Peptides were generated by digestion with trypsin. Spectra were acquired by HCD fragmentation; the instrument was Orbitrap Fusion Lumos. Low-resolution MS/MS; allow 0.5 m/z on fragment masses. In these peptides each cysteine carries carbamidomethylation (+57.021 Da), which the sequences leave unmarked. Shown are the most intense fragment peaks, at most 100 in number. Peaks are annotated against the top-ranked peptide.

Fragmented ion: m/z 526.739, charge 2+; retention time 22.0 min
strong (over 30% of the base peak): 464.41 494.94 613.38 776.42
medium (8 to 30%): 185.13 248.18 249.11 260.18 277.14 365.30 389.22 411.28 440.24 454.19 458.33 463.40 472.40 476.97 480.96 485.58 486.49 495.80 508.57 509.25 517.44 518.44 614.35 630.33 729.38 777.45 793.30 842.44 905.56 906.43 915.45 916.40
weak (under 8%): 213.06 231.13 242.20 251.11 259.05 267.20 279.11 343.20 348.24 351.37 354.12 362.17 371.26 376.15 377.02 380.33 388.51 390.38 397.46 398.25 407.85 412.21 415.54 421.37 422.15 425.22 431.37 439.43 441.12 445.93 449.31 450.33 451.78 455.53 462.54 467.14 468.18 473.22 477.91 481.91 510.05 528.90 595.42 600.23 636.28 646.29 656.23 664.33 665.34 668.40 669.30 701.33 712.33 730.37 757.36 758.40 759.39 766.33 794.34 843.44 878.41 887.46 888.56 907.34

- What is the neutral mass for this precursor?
  Evaluating 2 × (m/z − 1.00728) gives 1051.463 Da.

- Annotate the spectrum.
  260.18: y2, 389.22: y3, 613.38: y5, 776.42: y6, 905.56: y7, 277.14: b2, 440.24: b3, 664.33: b5, 793.30: b6, 906.43: b7, 242.20: y2-H2O, 371.26: y3-H2O, 595.42: y5-H2O, 758.40: y6-H2O, 887.46: y7-H2O, 259.05: b2-H2O, 422.15: b3-H2O, 509.25: b4-H2O, 646.29: b5-H2O, 249.11: a2, 390.38: y3 13C, 441.12: b3 13C, 614.35: y5 13C, 665.34: b5 13C, 777.45: y6 13C, 794.34: b6 13C, 907.34: b7 13C

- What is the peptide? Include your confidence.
  1. M(+15.99)EYSHEIK (high)

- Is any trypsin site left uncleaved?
  Zero.

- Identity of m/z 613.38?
  That's y5 at m/z 613.38, in other words the last 5 residues (SHEIK), charge 1+.

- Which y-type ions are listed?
  y2, y3, y5, y6 and y7.

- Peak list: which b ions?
  b2, b3, b5, b6 and b7.